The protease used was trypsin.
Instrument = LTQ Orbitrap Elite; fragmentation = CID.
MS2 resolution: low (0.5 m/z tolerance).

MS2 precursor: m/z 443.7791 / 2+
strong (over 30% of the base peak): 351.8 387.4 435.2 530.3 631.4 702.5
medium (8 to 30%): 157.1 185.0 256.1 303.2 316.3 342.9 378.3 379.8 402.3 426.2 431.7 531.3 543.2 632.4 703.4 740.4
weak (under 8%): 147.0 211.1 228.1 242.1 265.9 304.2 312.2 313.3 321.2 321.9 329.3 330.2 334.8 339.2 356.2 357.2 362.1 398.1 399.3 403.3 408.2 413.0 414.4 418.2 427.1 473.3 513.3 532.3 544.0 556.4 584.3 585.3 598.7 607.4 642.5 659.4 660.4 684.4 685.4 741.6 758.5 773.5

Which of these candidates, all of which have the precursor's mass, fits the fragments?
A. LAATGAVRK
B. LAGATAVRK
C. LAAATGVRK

(A)
Totals of matched b and y ions: 18 for A, 14 for B and 13 for C.

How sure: 99%
Interpreted peaks: 351.8 is y7^2+; 435.2 is precursor-18^2+; 387.4 is y8^2+; 530.3 is y5; 702.5 is y7; 631.4 is y6; 185.0 is b2; 531.3 is y5 isotope; 303.2 is y2; 342.9 is y7-18^2+; 703.4 is y7 isotope; 632.4 is y6 isotope; 740.4 is b8; 157.1 is a2; 316.3 is y6^2+; 402.3 is y3; 378.3 is y8-18^2+; 256.1 is b3; 473.3 is y4; 357.2 is b4; 584.3 is b7; 339.2 is b4-18; 773.5 is y8; 228.1 is a3; 741.6 is b8 isotope; 556.4 is a7; 513.3 is y5-17; 684.4 is y7-18; 585.3 is b7 isotope; 403.3 is y3 isotope